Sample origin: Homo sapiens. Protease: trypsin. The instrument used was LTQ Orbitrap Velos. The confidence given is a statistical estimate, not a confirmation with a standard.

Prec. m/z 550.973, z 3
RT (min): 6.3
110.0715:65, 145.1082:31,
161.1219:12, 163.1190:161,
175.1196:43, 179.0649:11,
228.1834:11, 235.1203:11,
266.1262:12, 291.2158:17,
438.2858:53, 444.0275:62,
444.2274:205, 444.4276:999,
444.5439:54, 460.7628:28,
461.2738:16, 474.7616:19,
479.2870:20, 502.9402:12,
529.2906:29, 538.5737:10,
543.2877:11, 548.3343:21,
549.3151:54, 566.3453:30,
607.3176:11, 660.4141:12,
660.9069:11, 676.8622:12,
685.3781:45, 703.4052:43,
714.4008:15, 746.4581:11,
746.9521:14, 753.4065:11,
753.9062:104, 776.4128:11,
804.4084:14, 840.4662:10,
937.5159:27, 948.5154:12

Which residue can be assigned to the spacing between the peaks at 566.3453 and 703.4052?
A gap of 137.0599 fits histidine (H), residue mass 137.0589.

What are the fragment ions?
m/z 291.2158: y1 +K[iTRAQ4plex]
m/z 438.2858: y2 +F
m/z 566.3453: y3 +Q
m/z 703.4052: y4 +H
m/z 840.4662: y5 +H
m/z 937.5159: y6 +P
m/z 685.3781: y8++ +C[Carbamidomethyl]K[iTRAQ4plex]
m/z 714.4008: b3 +[iTRAQ4plex]-HC[Carbamidomethyl]K[iTRAQ4plex]
m/z 948.5154: b5 +PH
m/z 474.7616: b5++
m/z 543.2877: b6++ +H
m/z 607.3176: b7++ +Q
m/z 548.3343: y3-H2O
m/z 549.3151: y3-NH3
m/z 676.8622: y8-NH3++
m/z 110.0715: Imm-H

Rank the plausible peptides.
[iTRAQ4plex]-HC[Carbamidomethyl]K[iTRAQ4plex]PHHQFK[iTRAQ4plex] - high, 99%

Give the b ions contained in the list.
b3, b5, b6 and b7.

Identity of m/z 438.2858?
The ion at m/z 438.2858 is y2, corresponding to the last 2 residues (FK), charge 1+.

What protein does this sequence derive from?
Dual specificity protein kinase CLK4 (CLK4, Q9HAZ1), residues 42 to 50.